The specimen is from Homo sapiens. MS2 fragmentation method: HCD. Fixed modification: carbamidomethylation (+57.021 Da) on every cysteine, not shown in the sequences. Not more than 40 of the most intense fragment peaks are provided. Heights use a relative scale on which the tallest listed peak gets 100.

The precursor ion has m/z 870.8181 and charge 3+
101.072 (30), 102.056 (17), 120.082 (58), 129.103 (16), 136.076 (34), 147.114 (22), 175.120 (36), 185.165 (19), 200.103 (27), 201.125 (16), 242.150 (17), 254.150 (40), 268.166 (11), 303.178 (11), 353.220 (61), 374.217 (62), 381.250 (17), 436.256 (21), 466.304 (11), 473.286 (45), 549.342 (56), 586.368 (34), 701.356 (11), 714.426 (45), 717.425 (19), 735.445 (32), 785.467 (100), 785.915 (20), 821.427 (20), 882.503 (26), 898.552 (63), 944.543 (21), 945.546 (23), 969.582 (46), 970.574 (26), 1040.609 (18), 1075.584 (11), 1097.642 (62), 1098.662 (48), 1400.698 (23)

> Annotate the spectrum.
101.07 = imm. Q; 102.06 = imm. E; 120.08 = imm. F; 175.12 = y1+; 200.10 = internal AQ; 201.13 = internal IS; 242.15 = internal QL; 268.17 = internal PGL; 303.18 = y2+; 374.22 = y3+; 381.25 = internal PGLI; 436.26 = b5+; 473.29 = y4+; 549.34 = b6+; 586.37 = y5+; 714.43 = y6+; 717.43 = b8-H2O+; 735.45 = b8+; 785.47 = y7+; 882.50 = b9+; 898.55 = y8+; 969.58 = y9+; 1040.61 = y10+; 1097.64 = y11+; 1400.70 = b14+

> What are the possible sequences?
PAPGLISVFSSSQELGAALAQLVAQR
How sure: high